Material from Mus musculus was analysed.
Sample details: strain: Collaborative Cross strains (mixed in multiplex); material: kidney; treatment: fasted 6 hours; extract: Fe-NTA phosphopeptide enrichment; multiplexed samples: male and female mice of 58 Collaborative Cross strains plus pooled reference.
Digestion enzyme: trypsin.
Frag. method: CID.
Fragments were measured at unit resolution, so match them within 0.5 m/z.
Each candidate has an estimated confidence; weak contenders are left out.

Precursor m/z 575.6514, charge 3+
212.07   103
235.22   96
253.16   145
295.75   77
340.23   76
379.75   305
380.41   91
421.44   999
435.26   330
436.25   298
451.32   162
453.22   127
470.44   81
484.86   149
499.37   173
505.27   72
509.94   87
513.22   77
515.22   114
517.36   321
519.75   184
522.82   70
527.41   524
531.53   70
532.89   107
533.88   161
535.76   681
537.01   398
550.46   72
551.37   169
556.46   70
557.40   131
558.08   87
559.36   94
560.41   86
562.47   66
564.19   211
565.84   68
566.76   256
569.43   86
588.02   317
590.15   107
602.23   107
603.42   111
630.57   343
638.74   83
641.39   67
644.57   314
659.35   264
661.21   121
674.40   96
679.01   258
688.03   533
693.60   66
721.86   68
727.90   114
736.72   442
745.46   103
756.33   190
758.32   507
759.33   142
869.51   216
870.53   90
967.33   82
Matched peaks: y2 = 253.16, y3 = 340.23, y4 = 453.22, y5 = 590.15, y5^2+ = 295.75, y6 = 661.21, y7 = 758.32, y7^2+ = 379.75, b2 = 517.36, b3 = 630.57, b7^2+ = 532.89, b10^2+ = 693.60, b6-98 = 869.51, b8-18^2+ = 559.36, b9-98^2+ = 588.02, b10-98^2+ = 644.57, b11-98^2+ = 688.03, b11-18^2+ = 727.90, b6-98^2+ or y4-18 = 435.26, b2-18 or y10-98^2+ = 499.37, y9^2+ or b8-98^2+ = 519.75, b12-98^2+ or b11^2+ = 736.72, y7 M+1 = 759.33, b6-98 M+1 = 870.53
Sequences that fit:
  (+304.21)-LVIGS(+79.97)LPAHLSPH (prob. 0.99)
Calculated mass: 1723.9347 Da
Intensity explained: 43%
Bond coverage: 8 of 12
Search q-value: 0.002
Protein match: E3 ubiquitin-protein ligase ZNRF2 (Znrf2, Q71FD5)
Protein positions: 137-149
Species: Mus musculus